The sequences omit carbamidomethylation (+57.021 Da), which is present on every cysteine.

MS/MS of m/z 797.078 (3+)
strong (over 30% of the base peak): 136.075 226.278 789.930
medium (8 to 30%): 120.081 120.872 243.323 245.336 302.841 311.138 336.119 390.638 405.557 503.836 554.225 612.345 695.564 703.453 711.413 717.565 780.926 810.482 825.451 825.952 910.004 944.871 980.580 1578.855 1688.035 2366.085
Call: GDYFASVAPTGNTQAVVVHQLSK, probability 0.90
Molecular formula: C106H165N29O34 | Calculated monoisotopic mass: 2388.2074 Da | Share of listed intensity explained: 57% | Cleavages seen: 8 of 22 | Neutral mass: 2388.212 Da
Annotation: {"120.081": "imm. F", "136.075": "imm. Y", "311.138": "internal YF", "336.119": "b3", "554.225": "b5", "612.345": "y5", "711.413": "y6", "780.926": "y15-18^2", "789.930": "y15^2", "810.482": "y7", "825.451": "y16^2", "825.952": "y16^2 13C", "980.580": "y9", "1578.855": "y15"}

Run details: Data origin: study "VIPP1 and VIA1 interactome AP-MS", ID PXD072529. Species in the dataset: Synechocystis sp. PCC 6803 and Chlamydomonas reinhardtii. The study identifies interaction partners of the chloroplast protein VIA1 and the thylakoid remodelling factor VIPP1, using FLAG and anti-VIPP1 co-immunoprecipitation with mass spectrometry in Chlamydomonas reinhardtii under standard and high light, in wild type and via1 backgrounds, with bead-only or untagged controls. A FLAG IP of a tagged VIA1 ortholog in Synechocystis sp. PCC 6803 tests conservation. The enzyme used for digestion was trypsin. MS2 fragmentation method: HCD.